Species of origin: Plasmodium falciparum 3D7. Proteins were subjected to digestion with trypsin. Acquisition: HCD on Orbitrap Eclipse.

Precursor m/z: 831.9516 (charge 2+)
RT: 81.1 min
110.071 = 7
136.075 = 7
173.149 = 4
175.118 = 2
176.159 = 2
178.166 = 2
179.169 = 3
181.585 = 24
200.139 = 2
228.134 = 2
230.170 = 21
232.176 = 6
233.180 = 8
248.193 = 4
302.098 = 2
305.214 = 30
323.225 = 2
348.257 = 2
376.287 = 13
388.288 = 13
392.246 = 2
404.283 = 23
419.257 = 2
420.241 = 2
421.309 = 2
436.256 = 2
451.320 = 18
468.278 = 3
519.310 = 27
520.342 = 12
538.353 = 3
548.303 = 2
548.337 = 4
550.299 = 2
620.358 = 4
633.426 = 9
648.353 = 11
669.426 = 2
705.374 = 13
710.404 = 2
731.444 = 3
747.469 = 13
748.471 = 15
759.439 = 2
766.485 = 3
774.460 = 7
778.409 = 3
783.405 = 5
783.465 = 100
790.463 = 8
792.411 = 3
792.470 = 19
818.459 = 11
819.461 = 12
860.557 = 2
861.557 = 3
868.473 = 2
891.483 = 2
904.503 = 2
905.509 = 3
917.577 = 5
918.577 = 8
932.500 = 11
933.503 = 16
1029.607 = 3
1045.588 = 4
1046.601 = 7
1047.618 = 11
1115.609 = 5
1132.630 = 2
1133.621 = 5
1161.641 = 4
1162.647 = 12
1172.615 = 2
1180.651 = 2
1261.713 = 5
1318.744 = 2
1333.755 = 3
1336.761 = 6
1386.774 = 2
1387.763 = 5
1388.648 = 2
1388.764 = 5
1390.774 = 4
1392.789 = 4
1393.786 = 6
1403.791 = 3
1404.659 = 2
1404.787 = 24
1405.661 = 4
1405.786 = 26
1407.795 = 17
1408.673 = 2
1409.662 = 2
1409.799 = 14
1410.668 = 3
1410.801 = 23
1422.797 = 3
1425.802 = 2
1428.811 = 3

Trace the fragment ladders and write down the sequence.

For the precursor at m/z 831.9516 in charge state 2+, the neutral mass is 1661.889 Da.

For the b series, read from the N-terminus and start from a proton (1.007):
b1 404.283: +403.276 = V with the terminal +304.21
b2 519.310: +115.027 = D
b3 648.353: +129.043 = E
b4 705.374: +57.021 = G
b5 818.459: +113.085 = L/I
b6 932.500: +114.041 = N
b7 1045.588: +113.088 = L/I
(MH+ - H2O) less the final b ion: 599.30 = an open gap

Sequence with mass gaps: (tmtpro)-VDEGLNL[599.30 Da]. Leu and Ile weigh the same, so both are written L.

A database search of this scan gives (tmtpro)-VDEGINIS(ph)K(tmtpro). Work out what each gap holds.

The gap of 599.30 is S(ph)K(tmtpro), calculated 599.300.
Its calculated mass is 1661.889 Da, and the precursor gives 1661.889.

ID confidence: high, 99%
Labelled peaks: {"internal DEG": 302.10, "whole tag": 305.21, "a1": 376.29, "b1": 404.28, "y1": 451.32, "b2": 519.31, "y2-H3PO4": 520.34, "a3": 620.36, "y3-H3PO4": 633.43, "b3": 648.35, "b4": 705.37, "y4-H3PO4": 747.47, "a5": 790.46, "b5": 818.46, "y5-H3PO4": 860.56, "a6": 904.50, "y6-H3PO4": 917.58, "b6": 932.50, "b7": 1045.59, "y8-H3PO4": 1161.64}